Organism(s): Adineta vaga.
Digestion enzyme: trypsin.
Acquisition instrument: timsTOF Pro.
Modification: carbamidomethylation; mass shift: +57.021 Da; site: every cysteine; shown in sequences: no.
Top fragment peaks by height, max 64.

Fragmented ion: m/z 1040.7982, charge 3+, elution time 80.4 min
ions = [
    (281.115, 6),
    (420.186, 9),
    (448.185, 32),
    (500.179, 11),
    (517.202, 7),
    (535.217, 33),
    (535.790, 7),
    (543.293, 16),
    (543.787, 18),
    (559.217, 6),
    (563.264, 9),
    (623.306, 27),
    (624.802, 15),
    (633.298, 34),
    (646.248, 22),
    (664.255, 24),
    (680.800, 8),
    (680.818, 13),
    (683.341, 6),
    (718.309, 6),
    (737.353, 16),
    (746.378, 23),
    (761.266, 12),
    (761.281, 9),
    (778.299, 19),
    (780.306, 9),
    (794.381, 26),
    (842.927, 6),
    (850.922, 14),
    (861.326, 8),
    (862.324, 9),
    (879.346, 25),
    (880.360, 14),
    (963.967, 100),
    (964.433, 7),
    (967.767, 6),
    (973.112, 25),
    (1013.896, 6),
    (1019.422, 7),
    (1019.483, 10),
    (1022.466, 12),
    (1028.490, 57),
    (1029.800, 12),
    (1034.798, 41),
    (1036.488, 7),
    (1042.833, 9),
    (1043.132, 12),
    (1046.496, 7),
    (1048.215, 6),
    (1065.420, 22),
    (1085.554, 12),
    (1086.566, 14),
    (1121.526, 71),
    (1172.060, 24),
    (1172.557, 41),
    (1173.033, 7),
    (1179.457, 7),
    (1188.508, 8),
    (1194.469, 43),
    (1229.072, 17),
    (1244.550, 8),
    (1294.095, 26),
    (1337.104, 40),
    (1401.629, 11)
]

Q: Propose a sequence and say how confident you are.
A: GFNESENTWEPEINLDCPELIADYHK (0.99)

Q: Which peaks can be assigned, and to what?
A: 420.186 [a4], 448.185 [b4], 517.202 [b5-H2O], 535.217 [b5], 543.293 [y9++], 623.306 [y10++], 633.298 [y5], 646.248 [b6-H2O], 664.255 [b6], 680.818 [y11++], 737.353 [y12++], 746.378 [y6], 761.281 [b7-NH3], 778.299 [b7], 794.381 [y13++], 850.922 [y14++], 861.326 [b8-H2O], 862.324 [b8-NH3], 879.346 [b8], 963.967 [y16++], 1019.483 [y17-H2O++], 1028.490 [y17++], 1034.798 [precursor-H2O+++], 1065.420 [b9], 1085.554 [y9], 1086.566 [y9 iso1], 1121.526 [y18++], 1172.060 [y19++], 1172.557 [y19++ iso1], 1194.469 [b10], 1229.072 [y20++], 1337.104 [y22++], 1401.629 [y23++]

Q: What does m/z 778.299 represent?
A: Assignment for m/z 778.299: b7, i.e. the first 7 residues (GFNESEN), charge 1+.